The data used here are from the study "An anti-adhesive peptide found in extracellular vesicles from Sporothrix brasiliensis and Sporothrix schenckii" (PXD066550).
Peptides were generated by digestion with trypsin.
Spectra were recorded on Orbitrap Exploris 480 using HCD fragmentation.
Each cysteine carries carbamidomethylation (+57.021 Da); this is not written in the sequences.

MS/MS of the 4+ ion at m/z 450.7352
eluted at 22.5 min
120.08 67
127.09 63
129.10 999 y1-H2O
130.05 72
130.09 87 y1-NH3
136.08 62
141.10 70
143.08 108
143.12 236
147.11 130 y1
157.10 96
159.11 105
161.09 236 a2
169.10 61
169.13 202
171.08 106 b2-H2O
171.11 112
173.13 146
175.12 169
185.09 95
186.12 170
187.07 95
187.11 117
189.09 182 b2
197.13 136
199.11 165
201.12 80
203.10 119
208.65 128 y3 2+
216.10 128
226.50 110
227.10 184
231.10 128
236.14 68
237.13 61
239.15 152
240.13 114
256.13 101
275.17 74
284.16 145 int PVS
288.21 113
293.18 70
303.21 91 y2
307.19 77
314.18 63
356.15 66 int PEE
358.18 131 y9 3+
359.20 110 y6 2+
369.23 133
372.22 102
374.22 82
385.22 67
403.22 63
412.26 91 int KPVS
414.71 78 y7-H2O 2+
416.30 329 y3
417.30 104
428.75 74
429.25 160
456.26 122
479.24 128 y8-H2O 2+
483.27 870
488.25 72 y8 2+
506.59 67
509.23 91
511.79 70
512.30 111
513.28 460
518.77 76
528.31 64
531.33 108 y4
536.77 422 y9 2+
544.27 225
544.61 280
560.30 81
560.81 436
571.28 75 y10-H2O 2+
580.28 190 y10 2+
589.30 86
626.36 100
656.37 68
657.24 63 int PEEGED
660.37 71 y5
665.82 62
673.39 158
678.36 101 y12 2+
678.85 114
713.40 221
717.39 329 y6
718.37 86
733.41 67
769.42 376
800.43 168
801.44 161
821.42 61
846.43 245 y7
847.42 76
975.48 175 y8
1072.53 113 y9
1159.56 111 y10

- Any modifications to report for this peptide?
  No modifications to list.

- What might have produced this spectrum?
  * TSQKPVSPEEGEDIRK - 99%

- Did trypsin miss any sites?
  No cut occurred after R15, so the count is 1.

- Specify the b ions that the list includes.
  b2.